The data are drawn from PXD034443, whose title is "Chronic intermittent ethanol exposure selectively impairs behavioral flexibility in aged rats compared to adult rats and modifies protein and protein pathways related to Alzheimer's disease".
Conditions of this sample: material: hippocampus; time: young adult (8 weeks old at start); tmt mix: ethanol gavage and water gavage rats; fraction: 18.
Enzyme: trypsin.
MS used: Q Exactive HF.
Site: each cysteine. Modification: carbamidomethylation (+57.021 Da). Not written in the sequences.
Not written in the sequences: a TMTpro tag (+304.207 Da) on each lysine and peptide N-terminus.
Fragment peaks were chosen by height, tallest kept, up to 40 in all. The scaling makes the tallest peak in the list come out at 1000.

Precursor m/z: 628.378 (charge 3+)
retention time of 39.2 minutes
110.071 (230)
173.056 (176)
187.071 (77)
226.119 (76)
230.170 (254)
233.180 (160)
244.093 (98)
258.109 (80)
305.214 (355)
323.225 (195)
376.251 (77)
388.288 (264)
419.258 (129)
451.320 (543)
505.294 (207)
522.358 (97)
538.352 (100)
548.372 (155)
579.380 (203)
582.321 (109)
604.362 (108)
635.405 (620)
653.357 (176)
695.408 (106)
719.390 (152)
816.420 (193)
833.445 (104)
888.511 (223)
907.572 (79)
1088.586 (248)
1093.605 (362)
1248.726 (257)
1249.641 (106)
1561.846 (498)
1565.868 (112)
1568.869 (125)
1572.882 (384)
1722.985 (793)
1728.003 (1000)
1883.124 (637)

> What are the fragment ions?
451.320 y1 +K, 538.352 y2 +S, 635.405 y3 +P, 419.258 b1 +N, 582.321 b2 +Y, 653.357 b3 +A, 816.420 b4 +Y, 1248.726 b5 +K, 1883.124 parent, 305.214 whole tag

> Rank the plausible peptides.
NYAYKPSK, 0.99

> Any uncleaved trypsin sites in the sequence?
No missed sites.

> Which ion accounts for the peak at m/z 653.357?
Assignment for m/z 653.357: b3, i.e. the first 3 residues (NYA), charge 1+.

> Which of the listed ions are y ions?
y1, y2 and y3.